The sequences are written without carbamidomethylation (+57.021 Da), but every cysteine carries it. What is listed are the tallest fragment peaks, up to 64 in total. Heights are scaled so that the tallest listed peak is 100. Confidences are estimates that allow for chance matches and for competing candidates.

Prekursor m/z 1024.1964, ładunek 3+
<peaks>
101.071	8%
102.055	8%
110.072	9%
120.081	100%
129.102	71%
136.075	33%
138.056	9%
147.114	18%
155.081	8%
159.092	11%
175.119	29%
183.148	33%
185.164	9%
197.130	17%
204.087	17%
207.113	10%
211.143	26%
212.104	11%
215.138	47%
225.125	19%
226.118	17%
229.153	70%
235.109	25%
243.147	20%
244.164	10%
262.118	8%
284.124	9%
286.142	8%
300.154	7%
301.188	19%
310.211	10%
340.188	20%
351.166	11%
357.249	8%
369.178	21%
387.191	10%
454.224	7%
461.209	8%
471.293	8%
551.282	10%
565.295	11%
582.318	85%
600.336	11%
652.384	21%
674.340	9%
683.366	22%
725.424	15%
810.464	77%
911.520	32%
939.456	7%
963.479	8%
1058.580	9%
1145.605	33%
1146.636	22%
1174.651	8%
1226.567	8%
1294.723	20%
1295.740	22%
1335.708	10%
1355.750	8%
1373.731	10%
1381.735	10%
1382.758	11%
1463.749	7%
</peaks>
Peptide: ELGSLSLTDKESIFSGNFSFTPLENKPL
Match probability: 0.90
Mods: none
Precursor mass error: +4.1 ppm
Explained intensity: 53%
Bonds covered: 12 of 27
Peak assignments: 102.055 -> a1, 120.081 -> immonium F, 207.113 -> internal-FS-CO, 211.143 -> y2-H2O, 215.138 -> a2, 225.125 -> b2-H2O, 229.153 -> y2, 235.109 -> internal-FS, 243.147 -> internal-NK, 262.118 -> internal-NF, 300.154 -> b3, 340.188 -> internal-PLE, 357.249 -> y3, 369.178 -> b4-H2O, 387.191 -> b4, 471.293 -> y4, 582.318 -> y5-H2O, 600.336 -> y5, 810.464 -> y7, 911.520 -> y8, 963.479 -> b18(2+), 1058.580 -> y9, 1145.605 -> y10, 1373.731 -> b13, 1463.749 -> y13

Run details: The sample was obtained from Arabidopsis thaliana. Proteins were subjected to digestion with trypsin. MS instrument: Q Exactive Plus.